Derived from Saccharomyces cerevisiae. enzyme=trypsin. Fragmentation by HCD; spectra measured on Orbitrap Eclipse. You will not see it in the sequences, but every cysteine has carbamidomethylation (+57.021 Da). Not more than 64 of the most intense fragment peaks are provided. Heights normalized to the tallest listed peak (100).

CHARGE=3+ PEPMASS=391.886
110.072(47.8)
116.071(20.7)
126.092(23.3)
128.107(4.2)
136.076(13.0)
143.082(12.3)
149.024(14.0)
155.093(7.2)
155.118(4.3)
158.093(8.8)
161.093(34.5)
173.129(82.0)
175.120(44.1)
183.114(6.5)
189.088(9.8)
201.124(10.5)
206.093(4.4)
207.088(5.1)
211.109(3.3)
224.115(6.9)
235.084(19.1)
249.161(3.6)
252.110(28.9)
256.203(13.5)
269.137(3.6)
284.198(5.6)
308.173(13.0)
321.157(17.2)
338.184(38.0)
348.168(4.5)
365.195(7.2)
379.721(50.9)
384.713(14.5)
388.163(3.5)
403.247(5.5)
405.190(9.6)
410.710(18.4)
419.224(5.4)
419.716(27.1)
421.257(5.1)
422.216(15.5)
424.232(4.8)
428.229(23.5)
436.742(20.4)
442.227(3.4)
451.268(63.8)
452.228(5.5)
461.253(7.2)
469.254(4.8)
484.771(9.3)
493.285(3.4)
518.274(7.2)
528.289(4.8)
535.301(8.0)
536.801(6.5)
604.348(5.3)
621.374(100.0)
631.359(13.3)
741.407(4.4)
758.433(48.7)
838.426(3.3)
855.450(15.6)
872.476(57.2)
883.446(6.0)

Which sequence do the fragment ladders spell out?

A precursor at m/z 391.886 with charge 3+ means a neutral mass of 1172.636 Da.

y ions in order from the C-terminus, measured from water plus a proton (19.018):
y1 175.120: +156.102 = R
y2 338.184: +163.064 = Y
y3 451.268: +113.084 = L/I
y(n) 621.374: +170.106 = a gap that fits A + V, or G + L/I (order open)
y(n) 758.433: +137.059 = H
y(n) 872.476: +114.043 = N
From the last y ion to the intact peptide (MH+): 301.17 = an unassigned stretch

These singly charged ions give only part of the sequence: {301.17}NH{170.106}LYR. Read L as L or I.

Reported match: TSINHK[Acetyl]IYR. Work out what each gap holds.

301.17 = TSI (calculated 301.164)
170.106 = K[Acetyl] (calculated 170.106)
Total: 1172.630 Da calculated, 1172.636 Da from the precursor.

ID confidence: high
Assignments: 175.12 is y(1); 338.18 is y(2); 451.27 is y(3); 621.37 is y(4); 758.43 is y(5); 379.72 is y(5)++; 872.48 is y(6); 436.74 is y(6)++; 493.29 is y(7)++; 536.80 is y(8)++; 189.09 is b(2); 158.09 is y(1)-NH3; 321.16 is y(2)-NH3; 604.35 is y(4)-NH3; 741.41 is y(5)-NH3; 855.45 is y(6)-NH3; 428.23 is y(6)-NH3++; 484.77 is y(7)-NH3++; 528.29 is y(8)-NH3++; 161.09 is a(2); 173.13 is int SI-CO; 183.11 is int SI-H2O; 201.12 is int SI; 224.12 is int NH-CO; 252.11 is int NH; 256.20 is int K[Acetyl]I-CO; 284.20 is int K[Acetyl]I; 308.17 is int HK[Acetyl]; 365.20 is int INH; 421.26 is int HK[Acetyl]I; 422.22 is int NHK[Acetyl]; 452.23 is int SINH; 535.30 is int INHK[Acetyl]; 110.07 is H immonium; 126.09 is K(ac)-NH3 immonium; 136.08 is Y immonium